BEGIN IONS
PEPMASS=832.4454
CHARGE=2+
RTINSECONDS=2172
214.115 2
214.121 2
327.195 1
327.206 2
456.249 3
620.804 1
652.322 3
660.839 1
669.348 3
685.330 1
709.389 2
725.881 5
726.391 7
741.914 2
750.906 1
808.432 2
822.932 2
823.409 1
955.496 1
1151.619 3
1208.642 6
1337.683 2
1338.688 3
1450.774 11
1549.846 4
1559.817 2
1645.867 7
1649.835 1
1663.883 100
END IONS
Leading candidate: NVIEGPVFRPGSKTY
Confidence: high
Mods: none
Elemental formula: C76H118N20O22
Error: +2.0 ppm
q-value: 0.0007
Protein: Desmoglein-1 (DSG1, Q02413)
Position in protein: 378-392
Species: Homo sapiens
Stretches of unproven order: P6-V7, P10-T14
Assignments: 652.322 [y6+], 808.432 [y7+], 955.496 [y8+], 1151.619 [y10+], 1208.642 [y11+], 1337.683 [y12+], 669.348 [y12++], 1450.774 [y13+], 725.881 [y13++], 1549.846 [y14+], 214.121 [b2+], 327.206 [b3+], 456.249 [b4+], 709.389 [b7+], 741.914 [b14++], 660.839 [y12-NH3++], 1663.883 [p+]

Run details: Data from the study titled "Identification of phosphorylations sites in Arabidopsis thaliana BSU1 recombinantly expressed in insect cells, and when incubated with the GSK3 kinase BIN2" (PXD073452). Source species: Arabidopsis thaliana. Protein digestion was performed with chymotrypsin.